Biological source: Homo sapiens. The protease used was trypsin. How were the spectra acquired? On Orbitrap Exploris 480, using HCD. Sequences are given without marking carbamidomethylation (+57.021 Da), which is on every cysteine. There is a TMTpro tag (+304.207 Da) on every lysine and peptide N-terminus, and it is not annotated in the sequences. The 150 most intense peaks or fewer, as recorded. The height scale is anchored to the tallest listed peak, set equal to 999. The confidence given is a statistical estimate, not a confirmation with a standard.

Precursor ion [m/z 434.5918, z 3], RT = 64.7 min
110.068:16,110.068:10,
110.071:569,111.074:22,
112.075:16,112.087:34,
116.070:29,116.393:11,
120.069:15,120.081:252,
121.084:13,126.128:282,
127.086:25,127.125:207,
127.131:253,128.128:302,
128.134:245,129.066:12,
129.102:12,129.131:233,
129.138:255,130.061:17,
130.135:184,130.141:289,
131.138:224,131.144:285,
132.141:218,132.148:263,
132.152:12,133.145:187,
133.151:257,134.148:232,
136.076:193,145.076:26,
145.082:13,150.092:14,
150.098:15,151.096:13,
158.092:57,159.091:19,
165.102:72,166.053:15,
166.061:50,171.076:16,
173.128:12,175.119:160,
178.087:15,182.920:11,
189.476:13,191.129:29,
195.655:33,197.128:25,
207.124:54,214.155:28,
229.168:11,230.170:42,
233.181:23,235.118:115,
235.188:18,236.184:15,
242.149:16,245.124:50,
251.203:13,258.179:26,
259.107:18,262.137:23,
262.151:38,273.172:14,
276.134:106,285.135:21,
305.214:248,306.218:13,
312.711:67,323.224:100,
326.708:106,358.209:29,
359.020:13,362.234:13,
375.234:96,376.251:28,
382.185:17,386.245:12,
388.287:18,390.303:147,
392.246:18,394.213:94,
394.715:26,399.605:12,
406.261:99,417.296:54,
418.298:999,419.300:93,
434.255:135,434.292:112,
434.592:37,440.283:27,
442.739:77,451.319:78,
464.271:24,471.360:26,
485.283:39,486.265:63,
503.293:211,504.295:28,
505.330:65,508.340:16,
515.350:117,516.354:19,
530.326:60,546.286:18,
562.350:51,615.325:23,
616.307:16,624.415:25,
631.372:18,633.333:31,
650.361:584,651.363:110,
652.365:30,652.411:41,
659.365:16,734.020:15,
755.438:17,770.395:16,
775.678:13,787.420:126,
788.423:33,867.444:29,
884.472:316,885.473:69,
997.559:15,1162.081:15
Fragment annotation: y1 175.119, y2 262.151, y3 375.234, y4 503.293, y5 650.361, y6 787.420, y6^2 394.213, y7 884.472, y7^2 442.739, b1 418.298, b2 515.350, b3 652.411, b3^2 326.708, b5^2 464.271, y1-17 158.092, y2-17 245.124, y3-17 358.209, y4-18 485.283, y4-17 486.265, y5-17 633.333, y6-17 770.395, y7-17 867.444, a1 390.303, a3 624.415, parent^3 434.592, int. PH-28 207.124, int. QL-28 214.155, int. PH 235.118, int. QL 242.149, int. FQ 276.134, int. HF 285.135, int. PHF 382.185, imm(H) 110.071, imm(R-17) 112.087, imm(F) 120.081, tag ion 305.214, reporter ion 126.128, reporter ion 127.125, reporter ion 127.131, reporter ion 128.128, reporter ion 128.134, reporter ion 129.131, reporter ion 129.138, reporter ion 130.135, reporter ion 130.141, reporter ion 131.138, reporter ion 131.144, reporter ion 132.141, reporter ion 132.148, reporter ion 132.152, reporter ion 133.145, reporter ion 133.151, reporter ion 134.148, imm(H) M+1 111.074, imm(F) M+1 121.084, tag ion M+1 306.218, y6^2 M+1 394.715, b1 M+1 419.300, y4 M+1 504.295, b2 M+1 516.354, y5 M+1 651.363, y5 M+2 652.365, y6 M+1 788.423, y7 M+1 885.473
Possible sequences:
1. LPHFQLSR | very high
PTMs: only the fixed ones | Molecular formula: C54[13C]7H97N15[15N]2O14 | Monoisotopic mass: 1300.7576 Da | Share of listed intensity explained: 82% | Bonds covered: 7 of 7 | Residues the ladder does not order: none